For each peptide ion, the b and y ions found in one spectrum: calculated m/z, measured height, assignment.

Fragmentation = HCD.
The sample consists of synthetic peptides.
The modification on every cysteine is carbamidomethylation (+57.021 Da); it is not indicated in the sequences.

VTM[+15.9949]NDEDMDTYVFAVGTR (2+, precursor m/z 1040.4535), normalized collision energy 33
175.119 | 454 = y1+
201.123 | 85 = b2+
276.167 | 71 = y2+
333.188 | 878 = y3+
348.159 | 70 = b3+
432.257 | 426 = y4+
462.202 | 52 = b4+
503.294 | 659 = y5+
577.229 | 93 = b5+
650.362 | 999 = y6+
749.430 | 511 = y7+
821.298 | 43 = b7+
912.494 | 428 = y8+
1013.541 | 864 = y9+
1128.568 | 796 = y10+
1259.609 | 633 = y11+
1374.636 | 597 = y12+
1503.678 | 408 = y13+
1618.705 | 213 = y14+
1732.748 | 212 = y15+

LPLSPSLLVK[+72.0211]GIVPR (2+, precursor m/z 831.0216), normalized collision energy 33
175.119 | 351 = y1+
211.144 | 335 = b2+
272.172 | 112 = y2+
324.228 | 95 = b3+
371.240 | 55 = y3+
411.260 | 214 = b4+
541.346 | 145 = y5+
625.895 | 60 = y11++
741.462 | 141 = y6+
774.480 | 68 = y14++
840.530 | 167 = y7+
953.614 | 180 = y8+
1066.698 | 80 = y9+
1153.730 | 109 = y10+
1250.783 | 999 = y11+
1337.815 | 491 = y12+
1450.899 | 228 = y13+

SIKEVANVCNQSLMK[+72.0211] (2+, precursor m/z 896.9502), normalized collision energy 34
201.123 | 207 = b2+
329.218 | 159 = b3+
458.261 | 122 = b4+
557.329 | 125 = b5+
628.366 | 589 = b6+
742.409 | 999 = b7+
1335.640 | 95 = y11+

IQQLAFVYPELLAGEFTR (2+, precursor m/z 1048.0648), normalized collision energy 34
175.119 | 222 = y1+
242.150 | 529 = b2+
276.167 | 54 = y2+
370.208 | 450 = b3+
423.235 | 143 = y3+
483.293 | 80 = b4+
554.330 | 54 = b5+
609.299 | 60 = y5+
680.336 | 62 = y6+
701.398 | 42 = b6+
793.420 | 87 = y7+
906.504 | 108 = y8+
1035.547 | 40 = y9+
1132.600 | 999 = y10+
1295.663 | 962 = y11+
1394.731 | 568 = y12+
1541.800 | 664 = y13+
1612.837 | 341 = y14+
1725.921 | 152 = y15+

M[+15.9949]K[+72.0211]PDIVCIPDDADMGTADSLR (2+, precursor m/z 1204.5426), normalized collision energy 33
175.119 | 302 = y1+
348.159 | 289 = b2+
375.235 | 152 = y3+
560.238 | 219 = b4+
719.368 | 159 = y7+
850.409 | 196 = y8+
1036.473 | 287 = y10+
1151.500 | 160 = y11+
1363.579 | 999 = y13+
1476.663 | 188 = y14+

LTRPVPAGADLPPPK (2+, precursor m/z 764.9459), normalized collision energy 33
147.113 | 788 = y1+
215.139 | 999 = b2+
244.166 | 977 = y2+
341.218 | 369 = y3+
962.531 | 675 = y10+
1061.599 | 872 = y11+

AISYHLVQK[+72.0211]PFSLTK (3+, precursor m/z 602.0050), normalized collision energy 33
147.113 | 536 = y1+
185.128 | 186 = b2+
248.160 | 192 = y2+
272.160 | 138 = b3+
298.176 | 826 = y5++
346.703 | 134 = y6++
448.277 | 218 = y4+
572.283 | 170 = b5+
595.345 | 128 = y5+
685.396 | 187 = y11++
692.398 | 999 = y6+
784.435 | 255 = b7+
810.443 | 300 = y13++
892.514 | 192 = y7+
912.494 | 140 = b8+
1119.641 | 189 = y9+
1232.725 | 168 = y10+

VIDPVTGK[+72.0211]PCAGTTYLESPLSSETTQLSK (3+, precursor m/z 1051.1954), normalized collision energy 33
147.113 | 138 = y1+
213.160 | 88 = b2+
234.145 | 187 = y2+
328.187 | 200 = b3+
347.229 | 161 = y3+
425.239 | 158 = b4+
475.287 | 62 = y4+
524.308 | 85 = b5+
576.335 | 110 = y5+
595.817 | 133 = y11++
625.356 | 118 = b6+
677.383 | 150 = y6+
806.425 | 85 = y7+
882.493 | 847 = b8+
893.457 | 292 = y8+
979.546 | 69 = b9+
980.490 | 426 = y9+
1093.573 | 116 = y10+
1190.626 | 999 = y11+
1267.635 | 62 = b12+
1277.658 | 531 = y12+
1406.701 | 423 = y13+
1470.213 | 106 = y27++
1503.237 | 75 = b28++
1519.785 | 208 = y14+

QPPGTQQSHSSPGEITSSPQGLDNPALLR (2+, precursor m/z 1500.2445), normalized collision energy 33
175.119 | 383 = y1+
288.203 | 154 = y2+
569.377 | 449 = y5+
683.420 | 999 = y6+
1193.664 | 434 = y11+
1387.689 | 221 = y27++
1864.976 | 417 = y18+

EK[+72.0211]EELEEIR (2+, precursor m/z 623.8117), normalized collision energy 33
175.119 | 999 = y1+
288.203 | 877 = y2+
330.166 | 103 = b2+
417.246 | 276 = y3+
546.288 | 262 = y4+
659.372 | 432 = y5+
701.335 | 80 = b5+
788.415 | 787 = y6+

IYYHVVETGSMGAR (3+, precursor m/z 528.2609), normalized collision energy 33
175.119 | 326 = y1+
217.613 | 45 = y4++
246.156 | 45 = y2+
261.129 | 24 = y5++
277.155 | 124 = b2+
289.142 | 31 = b4++
303.178 | 792 = y3+
338.676 | 52 = b5++
340.163 | 21 = y7++
434.218 | 522 = y4+
440.218 | 13 = b3+
452.732 | 16 = b7++
521.250 | 534 = y5+
572.282 | 239 = y11++
577.277 | 357 = b4+
578.271 | 999 = y6+
653.814 | 59 = y12++
676.345 | 420 = b5+
679.319 | 728 = y7+
735.346 | 80 = y13++
775.414 | 183 = b6+
808.362 | 535 = y8+
904.456 | 167 = b7+
907.430 | 730 = y9+
1006.499 | 539 = y10+
1062.526 | 32 = b9+
1143.557 | 66 = y11+
1149.557 | 18 = b10+

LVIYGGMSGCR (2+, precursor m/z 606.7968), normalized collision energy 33
175.119 | 205 = y1+
213.160 | 606 = b2+
326.244 | 108 = b3+
392.171 | 43 = y3+
479.203 | 95 = y4+
610.244 | 43 = y5+
667.265 | 166 = y6+
724.286 | 835 = y7+
887.350 | 999 = y8+
1000.434 | 632 = y9+
1099.502 | 64 = y10+